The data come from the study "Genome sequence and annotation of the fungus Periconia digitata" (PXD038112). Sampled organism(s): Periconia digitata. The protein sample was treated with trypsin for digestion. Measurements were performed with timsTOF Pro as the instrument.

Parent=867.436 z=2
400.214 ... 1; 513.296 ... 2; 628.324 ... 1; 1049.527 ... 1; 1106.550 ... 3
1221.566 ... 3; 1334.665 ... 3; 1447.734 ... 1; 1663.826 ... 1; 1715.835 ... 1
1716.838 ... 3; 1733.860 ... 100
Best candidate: ASQLLDGPSPSFSGDKK, 0.90
Modified residues: none | Molecular formula: C75H120N20O27 | Share of listed intensity explained: 95% | From protein: 6-phosphogluconate dehydrogenase, decarboxylating (PDIGIT_LOCUS8259, A0A9W4XRT0) | Residues: 304-320 | Neutral mass: 1732.857 Da | Order not shown by the fragments: A1-Q3, P8-K17
Fragment assignments: prec (1733.860), y13 (1334.665), y11 (1106.550), y12 (1221.566), b5 (513.296), b6 (628.324), y14 (1447.734), y10 (1049.527), b4 (400.214)